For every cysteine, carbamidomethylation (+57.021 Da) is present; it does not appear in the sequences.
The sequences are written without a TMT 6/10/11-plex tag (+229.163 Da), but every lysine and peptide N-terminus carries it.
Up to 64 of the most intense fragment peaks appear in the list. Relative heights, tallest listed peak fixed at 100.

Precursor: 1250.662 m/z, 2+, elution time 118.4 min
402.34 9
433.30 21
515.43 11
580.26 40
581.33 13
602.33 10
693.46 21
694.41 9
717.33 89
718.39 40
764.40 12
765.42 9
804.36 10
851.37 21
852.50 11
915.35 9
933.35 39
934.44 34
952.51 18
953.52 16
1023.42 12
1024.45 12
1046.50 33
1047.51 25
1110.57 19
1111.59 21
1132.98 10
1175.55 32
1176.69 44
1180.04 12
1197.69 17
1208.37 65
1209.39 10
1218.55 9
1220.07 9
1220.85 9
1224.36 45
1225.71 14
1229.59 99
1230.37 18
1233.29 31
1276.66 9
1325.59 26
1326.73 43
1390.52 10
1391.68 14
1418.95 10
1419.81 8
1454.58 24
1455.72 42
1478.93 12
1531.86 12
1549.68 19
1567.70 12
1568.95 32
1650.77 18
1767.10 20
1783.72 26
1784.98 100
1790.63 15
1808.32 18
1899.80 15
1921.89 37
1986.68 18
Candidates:
1. ATLSDSEIETNSATSAIFGK, 0.99
Modifications: only the fixed ones; Elemental formula: C102[13C]8H180N24[15N]2O39; Monoisotopic mass: 2499.3110 Da; Intensity explained: 45%; Bonds covered: 17 of 19; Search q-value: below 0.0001; Neutral mass: 2499.309 Da
Fragment assignments: 717.33 (b5) | 1224.36 (y10) | 580.26 (y3) | 718.39 (b5 isotope) | 933.35 (b7) | 1046.50 (b8) | 1175.55 (b9) | 1783.72 (y15) | 1325.59 (y11) | 1047.51 (b8 isotope) | 1454.58 (y12) | 433.30 (y2) | 693.46 (y4) | 851.37 (y6) | 1110.57 (y9) | 1549.68 (y13-H2O) | 952.51 (y7) | 1790.63 (b16-NH3) | 581.33 (y3 isotope) | 1023.42 (y8) | 1567.70 (y13) | 764.40 (y5) | 852.50 (y6 isotope) | 515.43 (b3) | 804.36 (b6) | 602.33 (b4) | 1390.52 (b11) | 694.41 (y4 isotope) | 402.34 (b2) | 1276.66 (b10) | 915.35 (b7-H2O)

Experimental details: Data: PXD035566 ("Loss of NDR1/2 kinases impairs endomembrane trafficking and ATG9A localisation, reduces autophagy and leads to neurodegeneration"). The origin of the sample is Mus musculus. Sample details: strain: C57BL/6J background; material: hippocampus; time: postnatal day 20; extract: total proteome (phospho-enrichment flow-through), high-pH reversed-phase fraction; tmt mix: 5 control and 5 Ndr1/2 double knockout hippocampi; fraction: high-pH fraction 4. Cleavage enzyme: trypsin. Instrument and fragmentation method: Orbitrap Eclipse, CID. Fragments were measured at unit resolution, so match them within 0.5 m/z.